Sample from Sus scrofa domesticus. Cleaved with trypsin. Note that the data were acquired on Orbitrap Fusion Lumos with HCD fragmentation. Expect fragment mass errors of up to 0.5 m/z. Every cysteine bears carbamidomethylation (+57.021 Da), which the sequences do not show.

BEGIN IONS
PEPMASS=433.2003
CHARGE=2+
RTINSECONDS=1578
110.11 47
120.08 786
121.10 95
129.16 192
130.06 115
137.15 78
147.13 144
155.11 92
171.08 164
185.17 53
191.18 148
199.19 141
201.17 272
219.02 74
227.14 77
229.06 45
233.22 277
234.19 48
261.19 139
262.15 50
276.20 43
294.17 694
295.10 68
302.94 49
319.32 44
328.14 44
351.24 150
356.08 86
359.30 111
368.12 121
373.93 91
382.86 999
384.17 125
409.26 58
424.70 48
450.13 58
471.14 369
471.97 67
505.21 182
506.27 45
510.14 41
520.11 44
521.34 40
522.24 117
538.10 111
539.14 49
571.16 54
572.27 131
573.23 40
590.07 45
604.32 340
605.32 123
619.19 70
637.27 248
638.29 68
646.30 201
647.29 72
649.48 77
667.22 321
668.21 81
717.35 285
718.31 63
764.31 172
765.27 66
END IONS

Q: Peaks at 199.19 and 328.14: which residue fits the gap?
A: A residue mass of 129.04, that of glutamate (E), matches the observed gap of 128.95.

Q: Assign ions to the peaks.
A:
ion	m/z
imm. F	120.08
y1-H2O	129.16
y1	147.13
a2	171.08
b2	199.19
y2-H2O	276.20
y2	294.17
b3	328.14
y6++	382.86
y3	409.26
b5	572.27
b5 isotope	573.23
y5	667.22
y5 isotope	668.21
y6	764.31
y6 isotope	765.27

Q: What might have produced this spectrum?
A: TPEEDFK - 99%

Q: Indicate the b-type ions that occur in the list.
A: b2, b3 and b5.

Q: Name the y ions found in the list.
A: y1, y2, y3, y5 and y6.

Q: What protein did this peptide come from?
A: Collagen alpha-1(XII) chain (COL12A1, A0A4X1UX90), residues 1603 to 1609; it is shared, with other genes numbering 1.